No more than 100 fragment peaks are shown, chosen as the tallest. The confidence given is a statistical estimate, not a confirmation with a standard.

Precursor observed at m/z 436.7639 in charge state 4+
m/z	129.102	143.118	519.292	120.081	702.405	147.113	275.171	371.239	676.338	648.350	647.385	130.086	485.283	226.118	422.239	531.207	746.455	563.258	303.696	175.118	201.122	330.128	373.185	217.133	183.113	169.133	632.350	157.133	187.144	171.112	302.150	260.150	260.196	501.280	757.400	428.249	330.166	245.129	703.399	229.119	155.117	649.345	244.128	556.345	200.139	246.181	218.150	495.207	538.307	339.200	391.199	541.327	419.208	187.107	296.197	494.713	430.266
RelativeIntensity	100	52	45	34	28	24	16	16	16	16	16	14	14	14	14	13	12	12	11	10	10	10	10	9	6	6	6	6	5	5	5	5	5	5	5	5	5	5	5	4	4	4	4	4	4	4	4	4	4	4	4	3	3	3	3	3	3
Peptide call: KAIDKLTDIVKPFGAK (firm)
Modified residues: none
Molecular formula: C81H138N20O22
Precursor error: -1.7 ppm
Protein: Aspartate--tRNA ligase 2 (aspS2, Q8DRV9)
Location: 332-347
Species: Streptococcus mutans
Observed mass: 1743.026 Da
Order not shown by the fragments: K1-A2, I3-D4, T7-I9
Fragment matches: y1 at 147.113, y2 at 218.150, y3 at 275.171, y4 at 422.239, y5 at 519.292, y5^2 at 260.150, y6 at 647.385, y7 at 746.455, y10^2 at 538.307, b2 at 200.139, b4 at 428.249, b5 at 556.345, y1-H2O at 129.102, y1-NH3 at 130.086, y2-NH3 at 201.122, b2-NH3 at 183.113, b3-NH3 at 296.197, internal-PFG at 302.150, internal-LTD at 330.166, internal-PFGA at 373.185, imm(F) at 120.081

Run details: Species: Streptococcus mutans serotype C. The sample: material: cytoplasmic membrane; medium: Terleckyj defined medium; genotype: sfp deletion. Proteolysis was carried out with trypsin. The mass spectrometer was Q Exactive HF.